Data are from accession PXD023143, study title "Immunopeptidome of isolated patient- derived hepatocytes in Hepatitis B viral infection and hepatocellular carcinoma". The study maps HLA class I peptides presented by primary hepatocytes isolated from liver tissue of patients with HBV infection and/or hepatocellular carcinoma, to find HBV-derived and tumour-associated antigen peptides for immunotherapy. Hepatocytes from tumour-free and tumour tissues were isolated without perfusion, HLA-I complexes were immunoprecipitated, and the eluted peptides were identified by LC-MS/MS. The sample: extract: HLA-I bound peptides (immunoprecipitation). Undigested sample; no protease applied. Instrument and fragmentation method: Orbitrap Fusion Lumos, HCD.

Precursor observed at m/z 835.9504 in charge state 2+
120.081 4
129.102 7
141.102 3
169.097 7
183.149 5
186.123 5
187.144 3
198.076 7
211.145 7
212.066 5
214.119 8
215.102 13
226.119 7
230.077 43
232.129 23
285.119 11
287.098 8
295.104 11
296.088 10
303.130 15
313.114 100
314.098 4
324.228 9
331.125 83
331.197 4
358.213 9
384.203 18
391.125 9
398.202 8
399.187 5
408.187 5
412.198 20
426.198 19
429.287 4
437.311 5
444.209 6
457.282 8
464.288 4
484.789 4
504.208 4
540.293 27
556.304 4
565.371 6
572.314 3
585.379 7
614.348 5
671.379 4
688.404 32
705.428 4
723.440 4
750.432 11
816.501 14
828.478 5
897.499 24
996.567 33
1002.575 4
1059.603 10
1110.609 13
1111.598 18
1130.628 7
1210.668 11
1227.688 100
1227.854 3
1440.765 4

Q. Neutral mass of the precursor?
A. In daltons, 1669.886, from (m/z − 1.00728) × 2.

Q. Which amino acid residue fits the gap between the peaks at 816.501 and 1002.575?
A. Between the peaks lies a gap of 186.074, matching tryptophan (W), for which the residue mass is 186.079.

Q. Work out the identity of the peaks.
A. {"232.129": "y2 +NV", "331.197": "y3 +V", "688.404": "y6 +PLF", "816.501": "y7 +K", "1002.575": "y8 +W", "1059.603": "y9 +G", "1130.628": "y10 +A", "1227.688": "y11 +P", "614.348": "y11 2+", "230.077": "b2 +DN", "331.125": "b3 +T", "444.209": "b4 +L", "214.119": "y2-H2O", "215.102": "y2-NH3", "671.379": "y6-NH3", "1210.668": "y11-NH3", "212.066": "b2-H2O", "313.114": "b3-H2O", "314.098": "b3-NH3", "426.198": "b4-H2O", "303.130": "a3", "141.102": "internal-PA-CO", "169.097": "internal-PA", "183.149": "internal-LP-CO", "211.145": "internal-LP", "226.119": "internal-PAG", "358.213": "internal-PLF", "412.198": "internal-PAGW", "457.282": "internal-PLFV", "540.293": "internal-PAGWK", "120.081": "imm(F)"}

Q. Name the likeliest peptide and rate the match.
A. DNTLPAGWKPLFVNV, 0.99

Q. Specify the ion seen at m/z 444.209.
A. m/z 444.209 is identified as b4, representing the first 4 residues (DNTL), charge 1+.

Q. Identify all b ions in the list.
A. b2, b3 and b4.

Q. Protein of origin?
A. Carbamoyl-phosphate synthase [ammonia], mitochondrial (CPS1, P31327), residues 342 to 356.